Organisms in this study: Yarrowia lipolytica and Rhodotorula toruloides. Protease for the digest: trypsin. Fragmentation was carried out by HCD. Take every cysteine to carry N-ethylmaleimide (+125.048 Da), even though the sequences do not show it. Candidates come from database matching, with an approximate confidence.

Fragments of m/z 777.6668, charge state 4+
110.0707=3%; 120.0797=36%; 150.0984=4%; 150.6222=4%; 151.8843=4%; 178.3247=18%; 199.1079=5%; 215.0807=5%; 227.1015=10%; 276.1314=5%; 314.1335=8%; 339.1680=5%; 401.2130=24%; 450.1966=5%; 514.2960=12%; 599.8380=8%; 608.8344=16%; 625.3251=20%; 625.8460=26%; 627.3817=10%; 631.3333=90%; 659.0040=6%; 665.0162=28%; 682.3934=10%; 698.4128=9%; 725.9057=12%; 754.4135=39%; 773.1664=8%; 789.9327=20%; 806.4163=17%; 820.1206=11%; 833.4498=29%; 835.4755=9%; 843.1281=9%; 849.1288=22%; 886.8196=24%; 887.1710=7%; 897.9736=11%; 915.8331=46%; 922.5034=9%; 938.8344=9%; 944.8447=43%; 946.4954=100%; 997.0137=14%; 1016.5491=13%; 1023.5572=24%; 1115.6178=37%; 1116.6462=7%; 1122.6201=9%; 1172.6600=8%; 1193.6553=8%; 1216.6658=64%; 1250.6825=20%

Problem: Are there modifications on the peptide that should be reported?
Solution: No, none.

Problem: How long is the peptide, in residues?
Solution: 31 residues long.

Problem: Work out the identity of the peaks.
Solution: 401.21 y3 +PER; 514.30 y4 +I; 627.38 y5 +I; 698.41 y6 +A; 835.48 y7 +H; 922.50 y8 +S; 1023.56 y9 +T; 1122.62 y10 +V; 1193.66 y11 +A; 1250.68 y12 +G; 625.85 y12++; 682.39 y13++ +I; 725.91 y14++ +S; 754.41 y15++ +G; 789.93 y16++ +A; 833.45 y17++ +S; 897.97 y18++ +E; 946.50 y19++ +P; 631.33 y19+++; 997.01 y20++ +T; 665.02 y20+++; 820.12 y24+++; 849.13 y25+++ +S; 886.82 y26+++ +L; 915.83 y27+++ +S; 944.84 y28+++ +S; 276.13 b3 +GAF; 450.20 b5 +SS; 806.42 b8 +LSR; 1016.55 b10 +PL; 1115.62 b11 +V; 1216.67 b12 +T; 608.83 b12++; 599.84 b12-H2O++; 773.17 parent-H2O++++; 199.11 TP internal; 227.10 PE internal; 314.13 PES internal; 110.07 imm. H; 120.08 imm. F

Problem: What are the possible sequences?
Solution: GAFSSLSRPLVTPESAGSIGAVTSHAIIPER
ID confidence: 99%